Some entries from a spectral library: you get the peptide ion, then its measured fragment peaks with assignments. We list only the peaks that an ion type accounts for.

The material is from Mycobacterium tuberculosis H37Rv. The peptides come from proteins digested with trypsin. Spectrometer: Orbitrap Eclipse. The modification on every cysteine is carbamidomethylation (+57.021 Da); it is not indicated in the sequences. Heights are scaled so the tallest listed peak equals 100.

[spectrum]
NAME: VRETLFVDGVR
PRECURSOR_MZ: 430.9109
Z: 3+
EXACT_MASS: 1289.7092
(746.424 66) b6
(718.426 38) a6
(692.374 21) y6
(599.352 74) b5
(571.359 44) a5
(545.307 64) y5
(486.269 41) b4
(468.263 13) b4-H2O
(446.238 91) y4
(331.210 96) y3
(239.152 9) b2-NH3
(175.119 60) y1
(158.092 16) y1-NH3
(120.081 100) b2-NH3 2+
Posterior probability: 0.99

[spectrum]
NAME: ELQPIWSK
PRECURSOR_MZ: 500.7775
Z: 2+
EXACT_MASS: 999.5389
(758.431 9) y6
(741.397 23) y6-NH3
(740.408 11) y6-H2O
(630.362 100) y5
(533.310 10) y4
(420.225 52) y3
(397.224 11) internal PIW
(370.709 18) y6-H2O 2+
(353.183 21) b3-H2O
(315.683 8) y5 2+
(234.145 17) y2
(225.123 20) b2-H2O
(215.139 30) a2
(159.091 12) imm(W)
(147.112 16) y1
(130.086 7) y1-NH3
(129.102 15) y1-H2O
Posterior probability: 0.99